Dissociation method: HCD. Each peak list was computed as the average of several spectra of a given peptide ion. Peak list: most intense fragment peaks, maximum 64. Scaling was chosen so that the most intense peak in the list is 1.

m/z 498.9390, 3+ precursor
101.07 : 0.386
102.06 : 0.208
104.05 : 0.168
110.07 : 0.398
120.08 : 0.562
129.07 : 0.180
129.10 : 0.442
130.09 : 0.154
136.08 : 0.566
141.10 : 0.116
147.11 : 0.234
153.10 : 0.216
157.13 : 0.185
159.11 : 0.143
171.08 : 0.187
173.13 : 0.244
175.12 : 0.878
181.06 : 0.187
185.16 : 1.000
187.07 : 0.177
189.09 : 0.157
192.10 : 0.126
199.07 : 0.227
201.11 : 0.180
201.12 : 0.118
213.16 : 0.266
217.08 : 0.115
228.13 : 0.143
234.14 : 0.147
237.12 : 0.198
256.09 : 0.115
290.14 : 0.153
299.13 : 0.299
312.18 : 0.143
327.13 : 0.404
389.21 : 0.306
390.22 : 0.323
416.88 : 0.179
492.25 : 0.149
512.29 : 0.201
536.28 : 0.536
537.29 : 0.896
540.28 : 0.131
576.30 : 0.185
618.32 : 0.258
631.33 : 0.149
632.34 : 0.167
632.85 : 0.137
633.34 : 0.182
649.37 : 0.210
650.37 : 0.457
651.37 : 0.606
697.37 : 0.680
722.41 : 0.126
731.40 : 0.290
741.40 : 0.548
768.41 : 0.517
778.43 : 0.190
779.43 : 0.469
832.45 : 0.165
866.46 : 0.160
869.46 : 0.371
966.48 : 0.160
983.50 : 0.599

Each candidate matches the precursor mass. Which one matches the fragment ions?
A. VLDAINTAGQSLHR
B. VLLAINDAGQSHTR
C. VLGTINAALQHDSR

Best fit: A

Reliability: 99%
Fragment assignments: 175.12: y1, 312.18: y2, 697.37: y6, 768.41: y7, 869.46: y8, 492.25: y9^2, 213.16: b2, 540.28: y10-17^2, 185.16: a2, 101.07: imm. Q, 110.07: imm. H